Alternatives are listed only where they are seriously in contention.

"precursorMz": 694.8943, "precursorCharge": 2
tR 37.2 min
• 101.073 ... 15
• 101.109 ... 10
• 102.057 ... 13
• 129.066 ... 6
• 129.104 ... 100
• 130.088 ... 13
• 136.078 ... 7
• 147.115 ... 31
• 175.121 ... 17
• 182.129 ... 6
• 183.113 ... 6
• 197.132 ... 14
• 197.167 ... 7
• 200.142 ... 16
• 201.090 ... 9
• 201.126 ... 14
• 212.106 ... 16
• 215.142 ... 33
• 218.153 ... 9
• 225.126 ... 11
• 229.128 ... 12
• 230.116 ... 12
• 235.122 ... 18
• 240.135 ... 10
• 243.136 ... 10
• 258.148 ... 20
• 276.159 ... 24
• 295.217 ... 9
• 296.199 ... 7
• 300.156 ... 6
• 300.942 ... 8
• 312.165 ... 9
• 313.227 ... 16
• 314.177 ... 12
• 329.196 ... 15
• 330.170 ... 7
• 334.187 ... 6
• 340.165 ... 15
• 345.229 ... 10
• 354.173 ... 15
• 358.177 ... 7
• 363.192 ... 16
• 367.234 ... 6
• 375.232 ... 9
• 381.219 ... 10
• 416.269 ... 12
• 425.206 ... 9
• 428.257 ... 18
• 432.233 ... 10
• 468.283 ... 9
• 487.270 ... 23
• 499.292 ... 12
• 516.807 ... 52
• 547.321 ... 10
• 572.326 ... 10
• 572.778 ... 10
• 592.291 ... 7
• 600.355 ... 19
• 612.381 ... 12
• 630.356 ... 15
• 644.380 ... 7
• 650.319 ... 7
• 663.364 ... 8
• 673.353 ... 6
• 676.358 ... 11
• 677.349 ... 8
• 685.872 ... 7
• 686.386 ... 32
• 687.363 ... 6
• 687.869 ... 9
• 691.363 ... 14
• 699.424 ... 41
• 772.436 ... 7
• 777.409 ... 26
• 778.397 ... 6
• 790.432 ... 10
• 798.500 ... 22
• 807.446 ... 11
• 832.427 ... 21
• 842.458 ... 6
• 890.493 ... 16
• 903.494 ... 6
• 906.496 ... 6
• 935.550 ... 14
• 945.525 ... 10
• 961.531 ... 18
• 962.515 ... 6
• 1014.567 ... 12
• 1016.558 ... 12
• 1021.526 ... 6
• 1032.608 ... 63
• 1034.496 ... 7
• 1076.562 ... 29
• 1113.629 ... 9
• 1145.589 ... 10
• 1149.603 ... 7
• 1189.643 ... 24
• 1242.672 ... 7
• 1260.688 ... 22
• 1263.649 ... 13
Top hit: KAIDAITETAVEK
Estimated confidence: very high, 99%
Molecular formula: C60H105N15O22
Matched intensity: 38%
Bond coverage: 11 of 12
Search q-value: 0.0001
Protein's organism: Carnobacterium maltaromaticum
Measured neutral mass: 1387.774 Da
Fragment annotation: 129.104 is y1-H2O, 686.386 is prec-NH3++, 147.115 is y1, 1076.562 is y10, 777.409 is y7, 276.159 is y2, 1189.643 is y11, 1260.688 is y12, 258.148 is y2-H2O, 961.531 is y9, 428.257 is b4, 890.493 is y8, 200.142 is b2, 313.227 is b3, 130.088 is y1-NH3, 102.057 is E immonium, 499.292 is b5, 1014.567 is b10, 612.381 is b6, 676.358 is y6, 547.321 is y5, 101.109 is a1, 375.232 is y3, 1113.629 is b11, 295.217 is b3-H2O, 330.170 is y6-NH3++, 1242.672 is b12, 296.199 is b3-NH3, 300.156 is internal AID, 183.113 is b2-NH3, 182.129 is b2-H2O
Further peaks fit a co-eluting peptide: VEQDM[Oxidation]QDIAGLR [z=2] - 175.121 is y1, 345.229 is y3, 416.269 is y4, 644.380 is y6, 772.436 is y7

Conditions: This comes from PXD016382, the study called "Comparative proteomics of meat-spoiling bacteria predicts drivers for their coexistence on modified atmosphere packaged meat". Conditions of this sample: material: bacterial cells; medium: meat simulation medium; time: exponential growth phase. Digestion of the proteins employed trypsin. Fragment spectra were generated by HCD and measured on Q Exactive HF-X.